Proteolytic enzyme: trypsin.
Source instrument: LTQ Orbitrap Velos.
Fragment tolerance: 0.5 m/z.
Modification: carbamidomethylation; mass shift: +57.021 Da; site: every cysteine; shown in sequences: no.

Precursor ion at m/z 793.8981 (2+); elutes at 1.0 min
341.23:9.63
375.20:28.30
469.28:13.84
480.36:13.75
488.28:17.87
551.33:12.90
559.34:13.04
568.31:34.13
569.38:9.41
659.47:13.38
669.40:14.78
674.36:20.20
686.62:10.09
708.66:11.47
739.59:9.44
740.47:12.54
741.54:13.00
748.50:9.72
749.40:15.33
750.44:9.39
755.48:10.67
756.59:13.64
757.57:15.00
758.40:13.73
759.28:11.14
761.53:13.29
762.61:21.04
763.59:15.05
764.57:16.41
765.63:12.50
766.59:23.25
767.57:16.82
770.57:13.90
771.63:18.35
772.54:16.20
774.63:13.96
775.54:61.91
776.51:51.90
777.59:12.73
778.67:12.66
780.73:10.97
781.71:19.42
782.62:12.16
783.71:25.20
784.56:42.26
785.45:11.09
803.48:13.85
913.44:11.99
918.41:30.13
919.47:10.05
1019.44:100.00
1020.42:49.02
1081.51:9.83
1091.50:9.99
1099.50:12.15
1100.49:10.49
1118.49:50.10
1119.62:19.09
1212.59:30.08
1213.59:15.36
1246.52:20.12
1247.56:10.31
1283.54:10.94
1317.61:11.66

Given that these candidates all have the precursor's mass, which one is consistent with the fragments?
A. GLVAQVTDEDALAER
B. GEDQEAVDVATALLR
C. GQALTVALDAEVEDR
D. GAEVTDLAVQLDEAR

Answer: A, GLVAQVTDEDALAER. b and y ions matched to peaks: 22 for A, 2 for B, 1 for C and 5 for D.

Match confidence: confident
Fragment assignments: 341.23 [b(4)+], 375.20 [y(3)+], 469.28 [b(5)+], 488.28 [y(4)+], 551.33 [b(6)-NH3+], 559.34 [y(5)+], 568.31 [b(6)+], 569.38 [b(6)+ isotope], 659.47 [y(12)++], 669.40 [b(7)+], 674.36 [y(6)+], 803.48 [y(7)+], 913.44 [b(9)+], 918.41 [y(8)+], 919.47 [y(8)+ isotope], 1019.44 [y(9)+], 1020.42 [y(9)+ isotope], 1081.51 [b(11)-H2O+], 1099.50 [b(11)+], 1118.49 [y(10)+], 1119.62 [y(10)+ isotope], 1212.59 [b(12)+], 1213.59 [b(12)+ isotope], 1246.52 [y(11)+], 1247.56 [y(11)+ isotope], 1283.54 [b(13)+], 1317.61 [y(12)+]